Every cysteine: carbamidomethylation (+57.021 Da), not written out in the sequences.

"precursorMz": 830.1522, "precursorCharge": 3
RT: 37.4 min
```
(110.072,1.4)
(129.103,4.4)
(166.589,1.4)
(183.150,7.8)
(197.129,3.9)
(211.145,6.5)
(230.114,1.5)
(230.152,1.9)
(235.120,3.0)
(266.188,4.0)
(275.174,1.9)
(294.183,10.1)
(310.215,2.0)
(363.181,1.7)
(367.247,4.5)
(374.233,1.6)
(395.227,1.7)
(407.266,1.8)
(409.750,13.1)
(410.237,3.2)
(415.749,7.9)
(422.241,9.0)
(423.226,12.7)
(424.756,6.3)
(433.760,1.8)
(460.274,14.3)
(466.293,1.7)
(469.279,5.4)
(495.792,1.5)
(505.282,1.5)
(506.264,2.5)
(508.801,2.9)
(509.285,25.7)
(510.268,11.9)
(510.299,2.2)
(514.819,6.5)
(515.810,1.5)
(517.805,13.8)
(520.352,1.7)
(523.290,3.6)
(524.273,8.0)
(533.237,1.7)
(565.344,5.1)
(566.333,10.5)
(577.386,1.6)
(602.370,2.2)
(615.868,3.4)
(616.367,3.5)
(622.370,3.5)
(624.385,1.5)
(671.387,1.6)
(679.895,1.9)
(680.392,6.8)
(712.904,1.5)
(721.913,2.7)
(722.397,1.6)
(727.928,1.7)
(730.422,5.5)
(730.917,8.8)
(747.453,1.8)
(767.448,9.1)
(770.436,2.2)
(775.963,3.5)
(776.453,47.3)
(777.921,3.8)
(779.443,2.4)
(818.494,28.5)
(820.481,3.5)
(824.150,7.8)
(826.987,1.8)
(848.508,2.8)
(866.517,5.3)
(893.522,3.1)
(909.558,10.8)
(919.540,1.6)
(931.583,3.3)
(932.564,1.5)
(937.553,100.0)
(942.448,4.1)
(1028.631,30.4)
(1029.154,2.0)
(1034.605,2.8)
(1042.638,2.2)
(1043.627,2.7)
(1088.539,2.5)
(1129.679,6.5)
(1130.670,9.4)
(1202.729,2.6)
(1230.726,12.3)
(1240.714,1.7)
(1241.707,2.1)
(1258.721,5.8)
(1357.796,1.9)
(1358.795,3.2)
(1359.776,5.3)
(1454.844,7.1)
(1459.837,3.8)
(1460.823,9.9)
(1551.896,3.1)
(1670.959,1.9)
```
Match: RPIPISTTAPPVQ(deam)TPLPVIPHQK [very strong]
Precursor error: +5.4 ppm; Matched intensity: 83%; Bond coverage: 14 of 22; From protein: LIM domain-binding protein 3 (LDB3, O75112); Location: 85-107; Protein's organism: Homo sapiens; Order taken from the database: R1-I3, P4-I5, S6-T8, P17-V18, P20-H21, Q22-K23
Peak identities: 937.553 -> b9+, 776.453 -> y14++, 1028.631 -> y9+, 818.494 -> y7+, 509.285 -> y4+, 460.274 -> b9-H2O++, 517.805 -> b10++, 409.750 -> y7++, 423.226 -> PPVQ(deam) internal, 1230.726 -> b12+, 909.558 -> a9+, 566.333 -> b11++, 294.183 -> PPV internal, 1460.823 -> b14+, 767.448 -> y14-H2O++, 730.917 -> b14++, 524.273 -> PPVQ(deam)T internal, 183.150 -> PI-CO internal, 824.150 -> parent-H2O+++, 1454.844 -> y13+, 680.392 -> b13++, 1129.679 -> y10+, 211.145 -> PI internal, 514.819 -> y9++, 424.756 -> b8-H2O++, 1258.721 -> y11+, 469.279 -> b9++, 1359.776 -> b13+, 866.517 -> b8+, 565.344 -> y10++, 367.247 -> b3+, 129.103 -> y1-H2O+, 197.129 -> PV internal, 622.370 -> y5+, 616.367 -> b12++ iso1, 615.868 -> b12++, 931.583 -> y8+, 1358.795 -> y12+ iso1, 1551.896 -> y14+, 235.120 -> PH internal, 508.801 -> b10-H2O++, 1034.605 -> b10+, 848.508 -> b8-H2O+, 721.913 -> b14-H2O++, 1202.729 -> a12+, 779.443 -> b15++, 770.436 -> b15-H2O++, 1241.707 -> y11-NH3+, 310.215 -> LPV internal, 1670.959 -> b16+, 275.174 -> y2+, 1357.796 -> y12+, 407.266 -> PLPV internal, 747.453 -> b7-H2O+, 433.760 -> b8++, 826.987 -> b16-H2O++, 363.181 -> PHQ internal, 520.352 -> PLPVI internal, 466.293 -> y8++, 727.928 -> y13++, 1240.714 -> y11-H2O+, 577.386 -> b5+, 671.387 -> b13-H2O++, 919.540 -> b9-H2O+, 722.397 -> b14-NH3++, 374.233 -> b7-H2O++, 110.072 -> imm H

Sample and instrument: The sample material stems from Homo sapiens. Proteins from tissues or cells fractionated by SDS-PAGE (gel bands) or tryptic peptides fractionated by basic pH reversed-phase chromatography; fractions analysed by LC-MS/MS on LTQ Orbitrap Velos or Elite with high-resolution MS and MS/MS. Sample conditions: clinical group: histologically normal; time: adult; material: heart; extract: basic reversed-phase peptide fractionation; method: basic reversed-phase fractionation, LTQ Orbitrap Velos; fraction: 17. Protein digestion was performed with trypsin. The data were collected using HCD fragmentation.